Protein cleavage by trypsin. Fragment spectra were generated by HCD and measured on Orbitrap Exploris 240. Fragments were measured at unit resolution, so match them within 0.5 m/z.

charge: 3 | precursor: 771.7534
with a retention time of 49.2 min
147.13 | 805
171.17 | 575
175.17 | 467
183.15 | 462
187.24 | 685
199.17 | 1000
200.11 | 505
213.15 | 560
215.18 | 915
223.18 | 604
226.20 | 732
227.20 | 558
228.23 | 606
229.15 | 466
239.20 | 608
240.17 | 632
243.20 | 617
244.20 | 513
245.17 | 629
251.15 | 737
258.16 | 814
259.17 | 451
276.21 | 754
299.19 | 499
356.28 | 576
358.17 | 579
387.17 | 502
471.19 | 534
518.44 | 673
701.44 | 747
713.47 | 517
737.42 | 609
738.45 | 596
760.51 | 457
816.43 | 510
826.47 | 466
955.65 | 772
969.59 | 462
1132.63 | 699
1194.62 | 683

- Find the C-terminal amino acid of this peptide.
  Lysine (K)

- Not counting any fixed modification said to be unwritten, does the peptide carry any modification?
  Modifications to report: none.

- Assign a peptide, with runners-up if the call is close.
  1. KQVDELLELIDKEEILEEK (confidence 0.99)

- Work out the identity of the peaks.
  147.13	y1
239.20	b2-H2O
276.21	y2
356.28	b3
518.44	y4
713.47	b6
760.51	y6
826.47	b7
1132.63	y9